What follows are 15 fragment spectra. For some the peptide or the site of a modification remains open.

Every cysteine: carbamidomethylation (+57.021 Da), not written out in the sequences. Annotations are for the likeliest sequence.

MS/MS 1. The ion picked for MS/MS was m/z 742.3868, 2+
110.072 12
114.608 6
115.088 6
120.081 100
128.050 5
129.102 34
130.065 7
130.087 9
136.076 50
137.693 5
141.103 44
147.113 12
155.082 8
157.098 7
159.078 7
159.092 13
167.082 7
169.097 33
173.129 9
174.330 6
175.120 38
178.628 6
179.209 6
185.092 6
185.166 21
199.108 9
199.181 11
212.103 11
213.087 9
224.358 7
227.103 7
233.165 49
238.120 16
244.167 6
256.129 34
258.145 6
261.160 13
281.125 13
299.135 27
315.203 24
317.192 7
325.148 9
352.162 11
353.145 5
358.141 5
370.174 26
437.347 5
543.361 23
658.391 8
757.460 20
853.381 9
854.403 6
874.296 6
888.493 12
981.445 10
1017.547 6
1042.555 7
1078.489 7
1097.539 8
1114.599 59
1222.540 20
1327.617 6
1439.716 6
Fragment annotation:
m/z 175.120: y_1 +R
m/z 317.192: y_3 +AA
m/z 543.361: y_5 +LI
m/z 658.391: y_6 +D
m/z 757.460: y_7 +V
m/z 888.493: y_8 +M
m/z 1017.547: y_9 +E
m/z 1114.599: y_10 +P
m/z 169.097: b_2 +AP
m/z 256.129: b_3 +S
m/z 370.174: b_4 +N
m/z 238.120: b_3-H2O
m/z 352.162: b_4-H2O
m/z 353.145: b_4-NH3
m/z 141.103: a_2
m/z 281.125: int PSN-H2O
m/z 299.135: int PSN
Likeliest peptide: APSNPEMVDLIAAR
Conf.: 90%

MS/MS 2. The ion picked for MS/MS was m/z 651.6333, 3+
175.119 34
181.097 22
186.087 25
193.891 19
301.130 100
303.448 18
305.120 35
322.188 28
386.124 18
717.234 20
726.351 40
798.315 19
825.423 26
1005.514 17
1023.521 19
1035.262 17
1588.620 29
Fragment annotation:
m/z 175.119: y_1 +R
m/z 322.188: y_2 +F
m/z 726.351: y_5 +QFE
m/z 825.423: y_6 +V
m/z 1023.521: y_8 +PT
m/z 301.130: b_2 +YH
m/z 1005.514: y_8-H2O
m/z 798.315: b_8-H2O
m/z 186.087: int AN
Likeliest peptide: YHANGDASNPTVQFEFR
Conf.: 90%

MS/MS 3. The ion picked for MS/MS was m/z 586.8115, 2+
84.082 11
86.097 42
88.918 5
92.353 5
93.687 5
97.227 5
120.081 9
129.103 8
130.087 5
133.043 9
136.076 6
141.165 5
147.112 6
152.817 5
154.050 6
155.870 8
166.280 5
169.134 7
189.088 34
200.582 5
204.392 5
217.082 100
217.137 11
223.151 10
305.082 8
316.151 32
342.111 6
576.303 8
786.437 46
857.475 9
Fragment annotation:
m/z 147.112: y_1 +K
m/z 576.303: y_5
m/z 786.437: y_7 +PL
m/z 857.475: y_8 +A
m/z 217.082: b_2 +SE
m/z 316.151: b_3 +V
m/z 129.103: y_1-H2O
m/z 130.087: y_1-NH3
m/z 189.088: a_2
m/z 84.082: imm(K-NH3)
m/z 86.097: imm(L/I)
Likeliest peptide: SEVAPLNDSLK
Conf.: 99%

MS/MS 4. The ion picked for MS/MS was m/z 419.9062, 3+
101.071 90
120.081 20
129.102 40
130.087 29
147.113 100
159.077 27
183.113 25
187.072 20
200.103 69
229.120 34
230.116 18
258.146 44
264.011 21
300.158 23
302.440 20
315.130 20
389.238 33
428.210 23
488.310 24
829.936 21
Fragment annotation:
m/z 147.113: y_1 +K
m/z 389.238: y_3 +LE
m/z 488.310: y_4 +V
m/z 229.120: b_2 +LD
m/z 300.158: b_3 +A
m/z 428.210: b_4 +Q
m/z 129.102: y_1-H2O
m/z 130.087: y_1-NH3
m/z 258.146: y_2-H2O
m/z 159.077: int DA-CO
m/z 187.072: int DA
m/z 200.103: int AQ
m/z 230.116: int TQ
m/z 315.130: int DAQ
m/z 101.071: imm(Q)
Likeliest peptide: LDAQLTQVLEK
Conf.: 99%

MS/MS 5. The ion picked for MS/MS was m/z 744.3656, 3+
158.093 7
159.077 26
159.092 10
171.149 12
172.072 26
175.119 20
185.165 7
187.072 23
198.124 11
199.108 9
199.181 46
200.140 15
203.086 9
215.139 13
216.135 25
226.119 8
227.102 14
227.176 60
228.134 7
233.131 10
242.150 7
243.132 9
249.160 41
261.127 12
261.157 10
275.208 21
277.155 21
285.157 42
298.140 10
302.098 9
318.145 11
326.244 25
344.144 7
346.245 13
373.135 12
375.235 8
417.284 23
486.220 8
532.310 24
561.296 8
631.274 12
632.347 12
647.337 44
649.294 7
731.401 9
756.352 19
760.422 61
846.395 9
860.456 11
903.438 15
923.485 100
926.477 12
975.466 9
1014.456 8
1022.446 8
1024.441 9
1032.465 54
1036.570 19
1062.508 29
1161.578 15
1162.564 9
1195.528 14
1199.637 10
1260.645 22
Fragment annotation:
m/z 275.208: y_2 +KK
m/z 346.245: y_3 +A
m/z 417.284: y_4 +A
m/z 532.310: y_5 +D
m/z 647.337: y_6 +D
m/z 760.422: y_7 +L
m/z 923.485: y_8 +Y
m/z 1036.570: y_9 +L
m/z 1199.637: y_10 +Y
m/z 187.072: b_2 +DA
m/z 756.352: b_8
m/z 1032.465: b_10 +FE
m/z 1195.528: b_11 +Y
m/z 1014.456: b_10-H2O
m/z 159.077: a_2
m/z 298.140: int PEA
m/z 302.098: int DDA
m/z 344.144: int LDD
m/z 373.135: int DDAA
m/z 631.274: int PEAGFE
Likeliest peptide: DASKPEAGFEYLYLDDAAKK
Conf.: 99%

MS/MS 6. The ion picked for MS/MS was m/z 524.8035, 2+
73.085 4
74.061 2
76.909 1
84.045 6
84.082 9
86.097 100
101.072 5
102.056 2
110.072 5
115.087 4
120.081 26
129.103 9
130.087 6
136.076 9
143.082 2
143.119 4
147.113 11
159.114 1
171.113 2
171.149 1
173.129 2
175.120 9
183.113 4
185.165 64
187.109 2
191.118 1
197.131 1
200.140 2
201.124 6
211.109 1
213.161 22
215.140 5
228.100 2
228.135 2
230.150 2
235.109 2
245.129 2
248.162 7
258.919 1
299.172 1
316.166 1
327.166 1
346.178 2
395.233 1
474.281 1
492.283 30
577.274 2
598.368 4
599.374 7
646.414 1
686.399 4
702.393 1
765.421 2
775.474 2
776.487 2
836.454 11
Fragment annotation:
m/z 147.113: y_1 +K
m/z 248.162: y_2 +T
m/z 395.233: y_3 +F
m/z 492.283: y_4 +P
m/z 765.421: y_7 +SSV
m/z 836.454: y_8 +A
m/z 213.161: b_2 +IV
m/z 129.103: y_1-H2O
m/z 130.087: y_1-NH3
m/z 230.150: y_2-H2O
m/z 185.165: a_2
m/z 143.119: int VA-CO
m/z 159.114: int SV-CO
m/z 171.113: int VA
m/z 187.109: int SV
m/z 197.131: int VP
m/z 245.129: int PF
m/z 346.178: int PFT
m/z 74.061: imm(T)
m/z 84.082: imm(K-NH3)
m/z 86.097: imm(L/I)
m/z 120.081: imm(F)
Likeliest peptide: IVASSVPFTK
Conf.: 99%

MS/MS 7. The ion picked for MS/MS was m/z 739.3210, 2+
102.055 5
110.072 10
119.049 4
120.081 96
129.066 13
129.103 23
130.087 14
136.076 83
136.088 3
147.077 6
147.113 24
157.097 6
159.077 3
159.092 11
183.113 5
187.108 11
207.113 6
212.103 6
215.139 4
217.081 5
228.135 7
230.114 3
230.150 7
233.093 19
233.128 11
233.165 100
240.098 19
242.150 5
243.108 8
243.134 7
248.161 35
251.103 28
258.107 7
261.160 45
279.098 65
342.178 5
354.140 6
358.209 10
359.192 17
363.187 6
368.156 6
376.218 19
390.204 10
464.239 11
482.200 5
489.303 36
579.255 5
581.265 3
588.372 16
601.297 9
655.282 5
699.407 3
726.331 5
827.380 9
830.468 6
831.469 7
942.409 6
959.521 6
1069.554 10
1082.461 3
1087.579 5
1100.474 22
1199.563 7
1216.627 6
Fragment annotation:
m/z 147.113: y_1 +K
m/z 363.187: y_3 +SE
m/z 464.239: y_4 +T
m/z 579.255: y_5 +D
m/z 726.331: y_6 +F
m/z 827.380: y_7 +T
m/z 942.409: y_8 +D
m/z 1100.474: y_10 +GT
m/z 1199.563: y_11 +V
m/z 279.098: b_2 +YD
m/z 129.103: y_1-H2O
m/z 130.087: y_1-NH3
m/z 1082.461: y_10-H2O
m/z 251.103: a_2
m/z 102.055: imm(E)
m/z 120.081: imm(F)
m/z 136.076: imm(Y)
Likeliest peptide: YDVGTDTFDTSEK
Conf.: 99%

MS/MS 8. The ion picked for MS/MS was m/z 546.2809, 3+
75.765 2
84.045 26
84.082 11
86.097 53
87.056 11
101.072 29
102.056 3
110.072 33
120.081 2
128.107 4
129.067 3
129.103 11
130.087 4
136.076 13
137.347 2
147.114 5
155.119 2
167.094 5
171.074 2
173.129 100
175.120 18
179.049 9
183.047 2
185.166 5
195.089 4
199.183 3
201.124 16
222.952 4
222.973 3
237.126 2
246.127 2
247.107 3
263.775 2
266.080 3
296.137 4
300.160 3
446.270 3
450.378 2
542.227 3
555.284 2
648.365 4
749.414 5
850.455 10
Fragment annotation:
m/z 175.120: y_1 +R
m/z 446.270: y_4 +TVA
m/z 648.365: y_6 +TT
m/z 749.414: y_7 +T
m/z 850.455: y_8 +T
m/z 201.124: b_2 +SL
m/z 173.129: a_2
m/z 167.094: int GH-CO
m/z 195.089: int GH
m/z 296.137: int TGH
m/z 84.045: imm(Q-NH3)
m/z 86.097: imm(L/I)
m/z 101.072: imm(Q)
m/z 110.072: imm(H)
m/z 136.076: imm(Y)
Likeliest peptide: SLQYTGHTTTTTVAR
Conf.: 90%

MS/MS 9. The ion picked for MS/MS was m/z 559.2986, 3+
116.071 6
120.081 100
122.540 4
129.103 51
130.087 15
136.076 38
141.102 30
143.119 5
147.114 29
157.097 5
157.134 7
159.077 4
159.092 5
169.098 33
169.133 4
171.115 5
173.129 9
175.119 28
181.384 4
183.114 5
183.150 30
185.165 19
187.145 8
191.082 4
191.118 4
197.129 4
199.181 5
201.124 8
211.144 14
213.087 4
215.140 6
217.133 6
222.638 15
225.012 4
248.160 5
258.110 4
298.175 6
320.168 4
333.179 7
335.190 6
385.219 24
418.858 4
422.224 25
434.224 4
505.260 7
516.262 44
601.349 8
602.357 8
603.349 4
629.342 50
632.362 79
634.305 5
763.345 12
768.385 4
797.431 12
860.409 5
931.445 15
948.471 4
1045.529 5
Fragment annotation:
m/z 147.114: y_1 +K
m/z 248.160: y_2 +T
m/z 335.190: y_3 +S
m/z 422.224: y_4 +S
m/z 632.362: y_6 +PI
m/z 860.409: b_8
m/z 931.445: b_9 +A
m/z 129.103: y_1-H2O
m/z 130.087: y_1-NH3
m/z 116.071: y_2-NH3++
m/z 159.092: y_3-H2O++
m/z 211.144: b_2-NH3
m/z 298.175: int PIS
m/z 120.081: imm(F)
Likeliest peptide: VKDTDPFGAIPISSTK
Conf.: 90%

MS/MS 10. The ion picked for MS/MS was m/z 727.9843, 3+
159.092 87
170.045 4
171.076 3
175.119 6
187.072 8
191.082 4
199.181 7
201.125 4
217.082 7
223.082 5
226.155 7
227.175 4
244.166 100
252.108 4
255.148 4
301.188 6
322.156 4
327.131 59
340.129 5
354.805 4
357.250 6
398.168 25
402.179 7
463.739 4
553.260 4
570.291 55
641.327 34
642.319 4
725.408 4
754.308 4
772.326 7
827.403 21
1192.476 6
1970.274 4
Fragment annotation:
m/z 244.166: y_2 +PK
m/z 570.291: y_5 +PND
m/z 641.327: y_6 +A
m/z 827.403: y_7 +W
m/z 402.179: b_3 +TYH
m/z 1192.476: b_11
m/z 226.155: y_2-H2O
m/z 553.260: y_5-NH3
m/z 772.326: b_7-H2O
m/z 187.072: int GE
m/z 201.125: int VT
m/z 217.082: int TD
m/z 327.131: int PND
m/z 398.168: int APND
m/z 159.092: imm(W)
Likeliest peptide: TYHSDSVTDGEYWAPNDPK
Conf.: 90%

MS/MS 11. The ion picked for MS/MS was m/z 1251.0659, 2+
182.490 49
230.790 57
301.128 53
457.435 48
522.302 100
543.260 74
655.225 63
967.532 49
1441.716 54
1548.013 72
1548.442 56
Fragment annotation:
m/z 522.302: y_4
m/z 1441.716: y_12
m/z 543.260: b_4
Likeliest peptide: IEYHADDTDSPSFLSWDFSLR
Conf.: 60%

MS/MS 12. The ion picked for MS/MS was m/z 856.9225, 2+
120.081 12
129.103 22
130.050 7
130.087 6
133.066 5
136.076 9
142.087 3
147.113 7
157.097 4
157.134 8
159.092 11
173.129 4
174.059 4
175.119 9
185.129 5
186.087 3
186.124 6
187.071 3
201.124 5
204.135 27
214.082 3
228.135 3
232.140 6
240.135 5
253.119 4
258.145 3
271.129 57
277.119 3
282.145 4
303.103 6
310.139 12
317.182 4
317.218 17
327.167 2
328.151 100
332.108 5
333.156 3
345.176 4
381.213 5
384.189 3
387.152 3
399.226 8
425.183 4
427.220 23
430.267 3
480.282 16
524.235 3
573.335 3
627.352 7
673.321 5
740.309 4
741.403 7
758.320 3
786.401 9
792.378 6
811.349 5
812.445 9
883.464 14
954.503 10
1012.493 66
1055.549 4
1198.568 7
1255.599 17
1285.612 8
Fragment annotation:
m/z 175.119: y_1 +R
m/z 673.321: y_5
m/z 786.401: y_6 +L
m/z 1012.493: y_8 +PE
m/z 1198.568: y_9 +W
m/z 1255.599: y_10 +G
m/z 201.124: b_2 +LS
m/z 345.176: b_4 +SG
m/z 327.167: b_4-H2O
m/z 173.129: a_2
m/z 317.182: a_4
m/z 228.135: int GLG
m/z 240.135: int SGL-H2O
m/z 258.145: int SGL
m/z 120.081: imm(F)
m/z 136.076: imm(Y)
m/z 159.092: imm(W)
Likeliest peptide: LSSGLGWPELGYMFR
Conf.: 90%

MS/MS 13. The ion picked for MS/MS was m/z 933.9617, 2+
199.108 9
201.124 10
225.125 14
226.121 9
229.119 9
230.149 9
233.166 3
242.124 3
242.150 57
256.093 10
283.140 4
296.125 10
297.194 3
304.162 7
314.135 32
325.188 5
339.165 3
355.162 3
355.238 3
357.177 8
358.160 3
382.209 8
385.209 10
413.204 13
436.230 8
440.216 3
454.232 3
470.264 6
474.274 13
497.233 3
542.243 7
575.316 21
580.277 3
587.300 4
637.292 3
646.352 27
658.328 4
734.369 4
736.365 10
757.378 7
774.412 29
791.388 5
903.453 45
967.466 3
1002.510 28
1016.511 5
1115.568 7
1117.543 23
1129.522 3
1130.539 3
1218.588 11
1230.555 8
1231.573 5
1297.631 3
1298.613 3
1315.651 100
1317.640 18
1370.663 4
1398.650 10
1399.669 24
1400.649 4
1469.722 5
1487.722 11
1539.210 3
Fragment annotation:
m/z 436.230: y_4
m/z 242.150: b_2 +IQ
m/z 355.238: b_3 +L
m/z 470.264: b_4 +D
m/z 1016.511: b_9
m/z 1130.539: b_10 +N
m/z 225.125: b_2-NH3
Likeliest peptide: IQLDPATYNNGMIGGFR
Conf.: 90%

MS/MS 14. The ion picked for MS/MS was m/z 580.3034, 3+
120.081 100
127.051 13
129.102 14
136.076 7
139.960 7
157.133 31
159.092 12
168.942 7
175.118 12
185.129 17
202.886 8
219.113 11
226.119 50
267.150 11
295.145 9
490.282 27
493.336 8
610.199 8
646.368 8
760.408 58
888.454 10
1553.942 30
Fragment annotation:
m/z 175.118: y_1 +R
m/z 490.282: y_4 +ALM
m/z 646.368: y_6 +GV
m/z 760.408: y_8 +GG
m/z 185.129: b_2 +IA
m/z 157.133: a_2
m/z 219.113: int AF
m/z 226.119: int PQ
m/z 267.150: int FF-CO
m/z 295.145: int FF
m/z 120.081: imm(F)
Likeliest peptide: IAFFSSTPQGGGVALMR
Conf.: 90%

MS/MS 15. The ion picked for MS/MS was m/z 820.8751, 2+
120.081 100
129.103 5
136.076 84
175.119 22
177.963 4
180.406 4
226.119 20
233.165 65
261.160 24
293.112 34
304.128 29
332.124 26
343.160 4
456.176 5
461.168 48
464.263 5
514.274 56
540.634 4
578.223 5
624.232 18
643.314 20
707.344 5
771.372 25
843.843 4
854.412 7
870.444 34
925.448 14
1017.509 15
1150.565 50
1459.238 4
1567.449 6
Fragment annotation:
m/z 175.119: y_1 +R
m/z 514.274: y_4 +PNQ
m/z 643.314: y_5 +E
m/z 771.372: y_6 +Q
m/z 870.444: y_7 +V
m/z 1017.509: y_8 +F
m/z 332.124: b_3 +[Gln->pyro-Glu]-QGY
m/z 461.168: b_4 +E
m/z 624.232: b_5 +Y
m/z 304.128: a_3
m/z 293.112: int YE
m/z 456.176: int YEY
m/z 120.081: imm(F)
m/z 136.076: imm(Y)
Likeliest peptide: [Gln->pyro-Glu]-QGYEYFVQEPNQR
Conf.: 90%

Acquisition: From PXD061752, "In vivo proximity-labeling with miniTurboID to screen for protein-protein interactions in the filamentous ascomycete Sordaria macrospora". The material is from Sordaria macrospora. Proximity labeling (BioID) with a smaller miniTurboID biotin ligase was tested in the filamentous fungus Sordaria macrospora, using the STRIPAK interactor SCI1 as bait. Strains expressing SCI1-TurboID, SCI1-miniTurboID (complementing a sci1 deletion) or free TurboID (control) were grown in three biological replicates, and biotinylated proteins were enriched and identified by label-free LC-MS. Proteins were digested with trypsin. Note that the instrument was Q Exactive HF. Processing: isotope clusters collapsed and converted to charge 1; other peaks left as measured.